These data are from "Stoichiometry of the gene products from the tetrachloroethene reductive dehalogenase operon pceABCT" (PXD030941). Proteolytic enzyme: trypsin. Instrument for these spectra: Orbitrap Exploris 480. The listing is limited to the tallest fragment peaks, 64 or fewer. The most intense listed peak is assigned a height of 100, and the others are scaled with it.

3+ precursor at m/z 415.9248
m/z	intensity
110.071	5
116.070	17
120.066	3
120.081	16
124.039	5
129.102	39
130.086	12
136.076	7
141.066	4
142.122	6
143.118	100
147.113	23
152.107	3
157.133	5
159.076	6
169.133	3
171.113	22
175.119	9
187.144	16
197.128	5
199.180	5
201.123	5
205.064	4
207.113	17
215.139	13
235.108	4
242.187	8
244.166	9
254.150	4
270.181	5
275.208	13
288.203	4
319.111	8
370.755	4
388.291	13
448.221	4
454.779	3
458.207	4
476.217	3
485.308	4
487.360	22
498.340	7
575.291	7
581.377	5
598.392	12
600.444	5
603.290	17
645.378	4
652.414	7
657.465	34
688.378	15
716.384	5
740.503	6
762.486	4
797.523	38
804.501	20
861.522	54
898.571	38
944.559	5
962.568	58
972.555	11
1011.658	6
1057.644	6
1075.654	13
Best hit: GLLTGM(ox)GIVLKK
Conf.: almost certain, 99%
Other contenders: -
Modified residues: oxidation on M6
Molecular formula: C56H104N14O15S
Calculated mass: 1244.7526 Da
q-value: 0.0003
Neutral mass: 1244.753 Da
Peak annotations: 147.11 y1, 275.21 y2, 388.29 y3, 487.36 y4, 600.44 y5, 657.47 y6, 804.50 y7, 861.52 y8, 962.57 y9, 1075.65 y10, 171.11 b2, 129.10 y1-H2O, 130.09 y1-NH3, 740.50 y7-CH4SO, 797.52 y8-CH4SO, 898.57 y9-CH4SO, 944.56 y9-H2O, 1011.66 y10-CH4SO, 1057.64 y10-H2O, 143.12 a2, 141.07 int. TG-H2O, 159.08 int. TG, 187.14 int. LT-CO, 197.13 int. LT-H2O, 205.06 int. GM(ox), 215.14 int. LT, 242.19 int. LK, 270.18 int. GIV